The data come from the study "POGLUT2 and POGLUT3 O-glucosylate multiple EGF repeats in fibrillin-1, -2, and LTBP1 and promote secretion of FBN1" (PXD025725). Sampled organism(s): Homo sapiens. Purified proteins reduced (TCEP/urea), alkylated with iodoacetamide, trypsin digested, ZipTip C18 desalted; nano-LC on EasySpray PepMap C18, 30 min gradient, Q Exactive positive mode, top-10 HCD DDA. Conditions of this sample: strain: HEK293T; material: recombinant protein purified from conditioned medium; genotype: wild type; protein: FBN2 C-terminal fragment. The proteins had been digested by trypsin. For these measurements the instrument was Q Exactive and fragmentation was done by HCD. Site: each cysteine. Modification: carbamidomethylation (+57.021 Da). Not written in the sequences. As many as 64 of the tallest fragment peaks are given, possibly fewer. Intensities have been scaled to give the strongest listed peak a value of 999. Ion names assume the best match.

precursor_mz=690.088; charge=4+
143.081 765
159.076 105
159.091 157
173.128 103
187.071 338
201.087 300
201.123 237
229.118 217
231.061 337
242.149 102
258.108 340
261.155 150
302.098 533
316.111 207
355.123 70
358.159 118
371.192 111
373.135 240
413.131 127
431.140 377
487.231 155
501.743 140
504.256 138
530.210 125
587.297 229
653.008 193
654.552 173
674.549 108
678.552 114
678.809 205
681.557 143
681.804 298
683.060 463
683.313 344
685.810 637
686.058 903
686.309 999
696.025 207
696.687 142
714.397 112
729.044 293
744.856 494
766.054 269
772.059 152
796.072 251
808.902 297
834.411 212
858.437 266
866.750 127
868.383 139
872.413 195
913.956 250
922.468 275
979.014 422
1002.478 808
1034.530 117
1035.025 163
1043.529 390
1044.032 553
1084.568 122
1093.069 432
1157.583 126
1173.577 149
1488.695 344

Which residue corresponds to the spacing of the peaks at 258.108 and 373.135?
Subtraction gives 115.027, which matches the residue mass of aspartate (D) (115.027).

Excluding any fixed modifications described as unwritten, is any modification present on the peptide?
No modification to report.

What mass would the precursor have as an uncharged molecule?
Using (m/z − 1.00728) × 4, the mass is 2756.323 Da.

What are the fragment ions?
143.081: b2
159.076: int(AD-CO)
159.091: immonium W
187.071: int(AD)
201.087: int(AE)
201.123: int(EV-CO)
229.118: int(EV)
231.061: int(DD)
242.149: int(IQ)
258.108: b3
261.155: y2
302.098: int(ADD)
316.111: int(DAE)
355.123: b4-H2O
358.159: int(EVE)
371.192: int(EIQ)
373.135: b4
431.140: int(DDAE)
487.231: y4-NH3
501.743: y8++
504.256: y4
653.008: y16+++
696.025: y17+++
729.044: y18+++
744.856: y12++
772.059: y19+++
808.902: y13++
858.437: y14++
913.956: y15-NH3++
922.468: y15++
979.014: y16++
1002.478: y8
1034.530: y17-H2O++
1035.025: y17-NH3++
1043.529: y17++
1044.032: y17++ isotope
1093.069: y18++
1157.583: y19++
1488.695: y12

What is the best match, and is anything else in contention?
* AADDAEVEIQVKPTCKPSWQGWNK	99%

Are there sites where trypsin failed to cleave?
No site was missed.

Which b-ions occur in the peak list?
b2, b3 and b4.

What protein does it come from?
Calsyntenin-3 (CLSTN3, Q9BQT9), residues 228 to 251.

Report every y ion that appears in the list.
y2, y4, y8, y12, y13, y14, y15, y16, y17, y18 and y19.